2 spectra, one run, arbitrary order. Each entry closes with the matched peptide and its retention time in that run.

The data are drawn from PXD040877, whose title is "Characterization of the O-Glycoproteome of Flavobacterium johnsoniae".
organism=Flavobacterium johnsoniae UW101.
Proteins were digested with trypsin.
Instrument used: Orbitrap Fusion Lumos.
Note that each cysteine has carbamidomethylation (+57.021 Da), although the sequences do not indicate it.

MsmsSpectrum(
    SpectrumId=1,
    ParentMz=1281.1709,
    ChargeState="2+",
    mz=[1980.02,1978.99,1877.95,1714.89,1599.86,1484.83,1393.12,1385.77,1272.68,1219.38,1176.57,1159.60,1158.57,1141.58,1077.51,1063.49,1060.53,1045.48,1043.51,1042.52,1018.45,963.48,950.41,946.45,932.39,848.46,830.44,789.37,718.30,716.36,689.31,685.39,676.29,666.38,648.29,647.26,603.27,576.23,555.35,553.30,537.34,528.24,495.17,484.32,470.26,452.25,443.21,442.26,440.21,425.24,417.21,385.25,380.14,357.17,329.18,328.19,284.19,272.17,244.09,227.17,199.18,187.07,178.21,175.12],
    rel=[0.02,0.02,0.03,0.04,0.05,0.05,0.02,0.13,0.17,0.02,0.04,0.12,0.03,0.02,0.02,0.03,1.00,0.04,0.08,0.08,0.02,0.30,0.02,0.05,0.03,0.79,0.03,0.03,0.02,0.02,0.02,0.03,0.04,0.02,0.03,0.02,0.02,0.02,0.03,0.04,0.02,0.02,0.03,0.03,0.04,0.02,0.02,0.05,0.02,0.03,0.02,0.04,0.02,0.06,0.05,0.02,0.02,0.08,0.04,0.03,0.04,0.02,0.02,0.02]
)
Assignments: 175.12 [y1 +R]; 272.17 [y2 +P]; 385.25 [y3 +L]; 484.32 [y4 +V]; 685.39 [y6 +SN]; 848.46 [y7 +Y]; 963.48 [y8 +N(deam)]; 1060.53 [y9 +P]; 1159.60 [y10 +V]; 1272.68 [y11 +L]; 1385.77 [y12 +L]; 1484.83 [y13 +V]; 1599.86 [y14 +D]; 1714.89 [y15 +D]; 1877.95 [y16 +Y]; 1978.99 [y17 +T]; 227.17 [b2 +II]; 284.19 [b3 +G]; 470.26 [b5 +EG]; 1077.51 [b10]; 1176.57 [b11 +V]; 830.44 [y7-H2O]; 946.45 [y8-NH3]; 1042.52 [y9-H2O]; 1043.51 [y9-NH3]; 452.25 [b5-H2O]; 666.38 [b7-H2O]; 1158.57 [b11-H2O]; 199.18 [a2]; 442.26 [a5]; 187.07 [int(GE)]; 244.09 [int(GEG)]; 328.19 [int(DVL)]; 357.17 [int(IGEG)]; 380.14 [int(TYD)]; 425.24 [int(LVPN(deam))]; 443.21 [int(DDVL)]; 495.17 [int(TYDD)]; 676.29 [int(PN(deam)YSNV)]
Match: IIGEGLTYDDVLLVPN(deam)YSNVLPR
Probability: 99%
Other candidates: none in contention
Elution time: 49.0 minutes

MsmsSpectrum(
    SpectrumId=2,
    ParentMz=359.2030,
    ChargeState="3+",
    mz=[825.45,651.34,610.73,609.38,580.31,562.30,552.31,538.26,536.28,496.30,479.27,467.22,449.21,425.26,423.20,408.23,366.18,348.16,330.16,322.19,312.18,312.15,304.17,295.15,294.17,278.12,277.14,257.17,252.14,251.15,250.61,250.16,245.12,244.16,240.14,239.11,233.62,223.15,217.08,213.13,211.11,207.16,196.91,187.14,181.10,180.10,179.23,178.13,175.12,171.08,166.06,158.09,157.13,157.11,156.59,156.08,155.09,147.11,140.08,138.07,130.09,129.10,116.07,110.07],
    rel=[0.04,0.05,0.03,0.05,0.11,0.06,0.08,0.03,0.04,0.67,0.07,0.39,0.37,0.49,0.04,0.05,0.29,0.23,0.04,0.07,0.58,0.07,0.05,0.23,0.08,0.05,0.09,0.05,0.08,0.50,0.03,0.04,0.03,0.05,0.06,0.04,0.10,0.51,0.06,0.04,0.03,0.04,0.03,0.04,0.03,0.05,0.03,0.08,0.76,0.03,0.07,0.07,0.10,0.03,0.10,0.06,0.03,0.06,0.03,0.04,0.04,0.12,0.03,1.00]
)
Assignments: 175.12 [y1 +R]; 312.18 [y2 +H]; 156.59 [y2^2]; 425.26 [y3 +I]; 213.13 [y3^2]; 496.30 [y4 +A]; 609.38 [y5 +L]; 825.45 [y7 +DT]; 251.15 [b2 +HI]; 366.18 [b3 +D]; 467.22 [b4 +T]; 580.31 [b5 +L]; 651.34 [b6 +A]; 157.11 [y1-H2O]; 158.09 [y1-NH3]; 294.17 [y2-H2O]; 295.15 [y2-NH3]; 408.23 [y3-NH3]; 479.27 [y4-NH3]; 348.16 [b3-H2O]; 449.21 [b4-H2O]; 562.30 [b5-H2O]; 223.15 [a2]; 552.31 [a5]; 217.08 [int(DT)]; 312.15 [int(IDT-H2O)]; 322.19 [int(AIH)]; 330.16 [int(IDT)]; 110.07 [H immonium]
Match: HIDTLAIHR
Probability: 99%
Other candidates: none in contention
Elution time: 22.5 minutes